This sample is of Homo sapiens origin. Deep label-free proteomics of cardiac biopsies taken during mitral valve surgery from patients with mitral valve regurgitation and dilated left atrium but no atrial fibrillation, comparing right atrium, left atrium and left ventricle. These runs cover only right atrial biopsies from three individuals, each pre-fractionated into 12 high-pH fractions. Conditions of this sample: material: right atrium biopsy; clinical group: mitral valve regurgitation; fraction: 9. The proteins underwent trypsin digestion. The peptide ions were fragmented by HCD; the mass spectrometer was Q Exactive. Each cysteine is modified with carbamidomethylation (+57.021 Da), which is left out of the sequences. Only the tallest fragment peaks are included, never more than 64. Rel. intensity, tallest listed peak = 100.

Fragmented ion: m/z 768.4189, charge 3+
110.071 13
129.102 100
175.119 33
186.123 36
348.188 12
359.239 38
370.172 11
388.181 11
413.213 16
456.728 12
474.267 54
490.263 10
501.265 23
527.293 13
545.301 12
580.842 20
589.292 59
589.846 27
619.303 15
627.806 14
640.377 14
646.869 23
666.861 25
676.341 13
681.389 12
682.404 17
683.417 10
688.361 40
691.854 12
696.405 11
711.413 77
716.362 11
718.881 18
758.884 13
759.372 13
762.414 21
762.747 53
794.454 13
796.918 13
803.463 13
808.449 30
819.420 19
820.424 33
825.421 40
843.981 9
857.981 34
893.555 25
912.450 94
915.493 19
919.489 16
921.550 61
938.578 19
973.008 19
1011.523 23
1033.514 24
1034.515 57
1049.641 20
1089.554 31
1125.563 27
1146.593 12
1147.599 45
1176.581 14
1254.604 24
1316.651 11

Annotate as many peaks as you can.
m/z 912.450: y8
m/z 711.413: b7
m/z 921.550: b9
m/z 589.292: y5
m/z 474.267: y4
m/z 762.747: prec-NH3 3+
m/z 688.361: y6
m/z 825.421: y7
m/z 359.239: y3
m/z 857.981: b16 2+
m/z 175.119: y1
m/z 808.449: b15 2+
m/z 589.846: b11 2+
m/z 1125.563: y10
m/z 893.555: a9
m/z 1254.604: y11
m/z 646.869: b12 2+
m/z 1011.523: y9
m/z 762.414: prec-H2O 3+
m/z 580.842: b11-H2O 2+
m/z 1049.641: b10
m/z 915.493: b17 2+
m/z 973.008: b18 2+
m/z 413.213: y7 2+
m/z 640.377: b6
m/z 627.806: y11 2+
m/z 110.071: immonium H
m/z 796.918: y14 2+
m/z 527.293: b5
m/z 681.389: PLKENV internal
m/z 691.854: y12 2+
m/z 456.728: y8 2+
m/z 696.405: b13 2+
m/z 683.417: a7

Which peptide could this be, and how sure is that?
1. ALRGEIAPLKENVSHVN[Deamidated]DLAR - 0.99

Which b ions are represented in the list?
b5, b6, b7, b9, b10, b11, b12, b13, b15, b16, b17 and b18.

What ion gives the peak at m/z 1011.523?
The ion at m/z 1011.523 is y9, corresponding to the last 9 residues (VSHVNDLAR), charge 1+.